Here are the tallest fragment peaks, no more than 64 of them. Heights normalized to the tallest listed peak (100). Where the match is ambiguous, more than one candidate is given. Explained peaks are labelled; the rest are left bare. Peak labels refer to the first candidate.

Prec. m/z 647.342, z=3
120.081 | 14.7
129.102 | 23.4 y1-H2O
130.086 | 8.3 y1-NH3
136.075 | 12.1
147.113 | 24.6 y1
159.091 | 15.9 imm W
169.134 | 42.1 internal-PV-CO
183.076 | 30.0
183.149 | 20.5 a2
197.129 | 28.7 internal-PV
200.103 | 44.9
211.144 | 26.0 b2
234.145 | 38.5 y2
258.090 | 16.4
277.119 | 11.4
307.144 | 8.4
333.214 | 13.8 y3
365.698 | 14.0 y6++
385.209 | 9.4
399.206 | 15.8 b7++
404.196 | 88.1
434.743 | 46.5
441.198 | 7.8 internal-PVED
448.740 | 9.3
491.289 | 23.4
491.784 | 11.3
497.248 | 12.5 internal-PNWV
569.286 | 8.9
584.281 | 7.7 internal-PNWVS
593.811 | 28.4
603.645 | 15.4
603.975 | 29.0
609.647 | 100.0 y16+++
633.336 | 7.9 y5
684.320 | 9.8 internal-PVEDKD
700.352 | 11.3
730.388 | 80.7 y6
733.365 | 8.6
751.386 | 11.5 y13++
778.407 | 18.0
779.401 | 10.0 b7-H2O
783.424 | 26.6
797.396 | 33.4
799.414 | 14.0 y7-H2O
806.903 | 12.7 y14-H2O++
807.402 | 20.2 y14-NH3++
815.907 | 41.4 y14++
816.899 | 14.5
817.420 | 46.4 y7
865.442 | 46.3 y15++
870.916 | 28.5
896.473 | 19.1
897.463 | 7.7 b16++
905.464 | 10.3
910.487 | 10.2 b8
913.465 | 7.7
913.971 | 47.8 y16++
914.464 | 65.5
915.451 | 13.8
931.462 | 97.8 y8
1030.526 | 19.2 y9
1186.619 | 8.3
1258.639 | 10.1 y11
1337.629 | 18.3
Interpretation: IPVEDKDLVNSPNWVSK, probability 0.99
Modified residues: none | Backbone bonds with an ion: 14 of 16

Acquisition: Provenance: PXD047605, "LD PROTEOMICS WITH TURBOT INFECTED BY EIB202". Species of origin: Scophthalmus maximus. Digested with trypsin. The instrument in this experiment was Q Exactive HF; ions were fragmented by HCD.